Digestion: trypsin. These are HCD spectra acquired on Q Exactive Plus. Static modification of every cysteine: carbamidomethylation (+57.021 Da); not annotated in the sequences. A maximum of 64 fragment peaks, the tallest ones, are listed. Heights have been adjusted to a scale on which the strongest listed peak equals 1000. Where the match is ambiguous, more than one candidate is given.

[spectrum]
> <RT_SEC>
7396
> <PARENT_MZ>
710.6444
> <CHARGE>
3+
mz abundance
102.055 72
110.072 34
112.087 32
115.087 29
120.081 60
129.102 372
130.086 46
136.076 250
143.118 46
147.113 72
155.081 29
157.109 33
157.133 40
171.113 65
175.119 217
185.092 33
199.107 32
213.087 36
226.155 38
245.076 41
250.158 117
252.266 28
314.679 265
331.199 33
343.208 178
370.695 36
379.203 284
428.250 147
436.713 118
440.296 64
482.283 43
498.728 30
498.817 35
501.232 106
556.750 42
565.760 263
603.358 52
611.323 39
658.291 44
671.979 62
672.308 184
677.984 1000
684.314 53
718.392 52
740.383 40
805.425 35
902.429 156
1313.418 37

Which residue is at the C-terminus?
The residue is arginine (R).

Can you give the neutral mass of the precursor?
The value is 2128.911 Da, the product of (m/z − 1.00728) and 3.

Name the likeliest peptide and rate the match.
1. RGLLYDS(+79.97)DEEDEERPAR	0.99

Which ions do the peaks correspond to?
677.98 (parent-H3PO4+++), 379.20 (y6++), 314.68 (y5++), 565.76 (y9++), 136.08 (imm Y), 175.12 (y1), 343.21 (y3), 902.43 (b8-H3PO4), 436.71 (y7++), 250.16 (y4++), 501.23 (y8++), 102.06 (imm E), 171.11 (int. GL), 440.30 (b4), 603.36 (b5), 718.39 (b6), 143.12 (int. GL-CO), 482.28 (y4-NH3), 556.75 (y9-H2O++), 245.08 (int. DE), 611.32 (y5-NH3), 370.70 (y6-NH3++), 157.11 (y1-H2O), 112.09 (imm R-NH3)